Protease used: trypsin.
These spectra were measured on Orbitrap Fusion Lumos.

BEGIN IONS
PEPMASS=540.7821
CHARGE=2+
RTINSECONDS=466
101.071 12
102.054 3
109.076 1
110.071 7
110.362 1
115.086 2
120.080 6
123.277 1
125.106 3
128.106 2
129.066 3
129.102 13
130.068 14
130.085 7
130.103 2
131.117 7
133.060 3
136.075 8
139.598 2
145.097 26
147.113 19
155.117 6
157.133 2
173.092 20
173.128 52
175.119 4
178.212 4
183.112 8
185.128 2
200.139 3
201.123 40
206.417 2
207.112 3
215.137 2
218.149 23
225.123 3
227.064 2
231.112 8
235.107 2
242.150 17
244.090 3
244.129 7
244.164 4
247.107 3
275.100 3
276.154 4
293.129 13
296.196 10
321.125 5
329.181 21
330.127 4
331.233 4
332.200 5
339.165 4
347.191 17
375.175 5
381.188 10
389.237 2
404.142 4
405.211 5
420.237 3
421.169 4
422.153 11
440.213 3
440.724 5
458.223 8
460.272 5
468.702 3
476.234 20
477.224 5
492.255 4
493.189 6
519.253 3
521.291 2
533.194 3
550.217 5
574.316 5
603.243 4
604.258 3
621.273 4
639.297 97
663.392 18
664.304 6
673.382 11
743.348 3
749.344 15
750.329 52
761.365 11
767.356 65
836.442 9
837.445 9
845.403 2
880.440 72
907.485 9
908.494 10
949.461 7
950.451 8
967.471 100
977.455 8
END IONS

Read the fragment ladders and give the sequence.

Precursor (2+) at m/z 540.7821: neutral mass 1079.550 Da.

y ions, from the C-terminus, starting at water plus a proton (19.018):
y1 147.113: +128.095 = K
y2 218.149: +71.036 = A
y3 347.191: +129.042 = E
y4 476.234: +129.043 = E
y5 639.297: +163.063 = Y
y6 767.356: +128.059 = Q
y7 880.440: +113.084 = L/I
y8 967.471: +87.031 = S
Remaining mass between the last y ion and MH+: 113.09 = L/I

The matching peptide is LSLQYEEAK; 1079.550 Da is its calculated mass. Telling L from I takes more than these masses.

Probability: 99%
Interpreted peaks: 147.113 -> y_1 +K, 218.149 -> y_2 +A, 347.191 -> y_3 +E, 476.234 -> y_4 +E, 639.297 -> y_5 +Y, 767.356 -> y_6 +Q, 880.440 -> y_7 +L, 440.724 -> y_7²⁺, 967.471 -> y_8 +S, 201.123 -> b_2 +LS, 129.102 -> y_1-H2O, 130.085 -> y_1-NH3, 200.139 -> y_2-H2O, 329.181 -> y_3-H2O, 458.223 -> y_4-H2O, 749.344 -> y_6-H2O, 750.329 -> y_6-NH3, 375.175 -> y_6-H2O²⁺, 949.461 -> y_8-H2O, 950.451 -> y_8-NH3, 183.112 -> b_2-H2O, 296.196 -> b_3-H2O, 845.403 -> b_7-H2O, 173.128 -> a_2, 242.150 -> internal LQ, 330.127 -> internal EEA, 404.142 -> internal YEE-H2O, 405.211 -> internal LQY, 421.169 -> internal QYE, 422.153 -> internal YEE, 493.189 -> internal YEEA, 550.217 -> internal QYEE, 101.071 -> Q immonium, 102.054 -> E immonium, 136.075 -> Y immonium, 130.103 -> y_1-H2O 13C